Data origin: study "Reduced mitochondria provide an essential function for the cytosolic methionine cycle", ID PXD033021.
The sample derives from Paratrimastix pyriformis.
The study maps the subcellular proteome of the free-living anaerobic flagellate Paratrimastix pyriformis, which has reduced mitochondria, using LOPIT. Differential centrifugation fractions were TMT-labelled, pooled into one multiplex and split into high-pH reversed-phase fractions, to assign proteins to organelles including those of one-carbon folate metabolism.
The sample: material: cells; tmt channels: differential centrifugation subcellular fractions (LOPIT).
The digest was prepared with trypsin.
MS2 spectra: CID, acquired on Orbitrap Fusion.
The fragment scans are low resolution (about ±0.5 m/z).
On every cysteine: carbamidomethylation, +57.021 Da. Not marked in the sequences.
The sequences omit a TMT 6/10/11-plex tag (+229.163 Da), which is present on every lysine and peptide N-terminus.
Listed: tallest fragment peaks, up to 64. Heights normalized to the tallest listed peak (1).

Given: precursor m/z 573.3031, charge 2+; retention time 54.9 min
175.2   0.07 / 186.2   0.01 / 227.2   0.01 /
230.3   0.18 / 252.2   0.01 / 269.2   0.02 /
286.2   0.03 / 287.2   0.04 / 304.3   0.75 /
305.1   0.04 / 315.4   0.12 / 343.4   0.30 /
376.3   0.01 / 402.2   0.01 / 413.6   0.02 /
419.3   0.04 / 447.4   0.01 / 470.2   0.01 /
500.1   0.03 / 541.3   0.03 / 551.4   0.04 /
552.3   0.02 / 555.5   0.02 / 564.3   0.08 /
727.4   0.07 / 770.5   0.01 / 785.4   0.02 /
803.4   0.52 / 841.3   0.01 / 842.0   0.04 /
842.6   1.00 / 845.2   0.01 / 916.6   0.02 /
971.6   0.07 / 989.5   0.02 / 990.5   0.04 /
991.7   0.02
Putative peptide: IPTGEDER, probability 0.99
PTMs: only the fixed ones; Formula: C45[13C]4H81N12[15N]O18; Monoisotopic mass: 1144.5927 Da; Precursor mass error: -0.9 ppm; Intensity explained: 83%; Protein match: Pre-mRNA-splicing factor cwc2 (PAPYR_5038, A0ABQ8UKN5); Position in protein: 86-93; Taxon: Paratrimastix pyriformis; Order not shown by the fragments: P2-E5
Fragment assignments: 175.2 y1, 286.2 y2-18, 287.2 y2-17, 304.3 y2, 315.4 a1, 343.4 b1, 419.3 y3, 564.3 precursor-18^2, 727.4 b5, 785.4 y7-18, 803.4 y7, 842.6 b6, 971.6 b7